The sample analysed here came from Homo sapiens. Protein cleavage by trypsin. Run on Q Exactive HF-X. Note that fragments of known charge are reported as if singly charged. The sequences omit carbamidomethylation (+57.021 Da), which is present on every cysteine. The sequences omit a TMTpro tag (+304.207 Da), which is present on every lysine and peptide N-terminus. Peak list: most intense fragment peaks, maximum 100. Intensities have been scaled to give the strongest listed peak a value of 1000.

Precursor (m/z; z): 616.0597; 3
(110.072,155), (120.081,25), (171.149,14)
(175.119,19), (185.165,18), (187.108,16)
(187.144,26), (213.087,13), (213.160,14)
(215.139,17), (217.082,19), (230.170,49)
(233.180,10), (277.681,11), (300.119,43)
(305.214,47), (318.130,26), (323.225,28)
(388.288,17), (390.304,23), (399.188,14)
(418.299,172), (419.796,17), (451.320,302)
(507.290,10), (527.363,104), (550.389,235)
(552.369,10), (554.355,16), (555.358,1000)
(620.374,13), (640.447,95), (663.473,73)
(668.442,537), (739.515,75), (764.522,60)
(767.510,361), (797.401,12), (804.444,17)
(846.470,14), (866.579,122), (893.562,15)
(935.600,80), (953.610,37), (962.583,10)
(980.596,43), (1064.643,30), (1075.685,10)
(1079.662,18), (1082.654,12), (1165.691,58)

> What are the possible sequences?
LHIVVSETLVK, 99%

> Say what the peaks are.
451.32: y1
550.39: y2
663.47: y3
764.52: y4
893.56: y5
980.60: y6
1079.66: y7
418.30: b1
555.36: b2
668.44: b3
767.51: b4
866.58: b5
953.61: b6
1082.65: b7
962.58: y6-H2O
935.60: b6-H2O
1064.64: b7-H2O
1165.69: b8-H2O
390.30: a1
527.36: a2
640.45: a3
739.52: a4
185.17: internal IV-CO
187.11: internal VS
187.14: internal TL-CO
213.16: internal IV
215.14: internal TL
217.08: internal SE
300.12: internal SET-H2O
318.13: internal SET
110.07: imm H
305.21: cleaved tag

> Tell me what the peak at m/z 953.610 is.
Ion b6 is the peak at m/z 953.610: the first 6 residues (LHIVVS), charge 1+.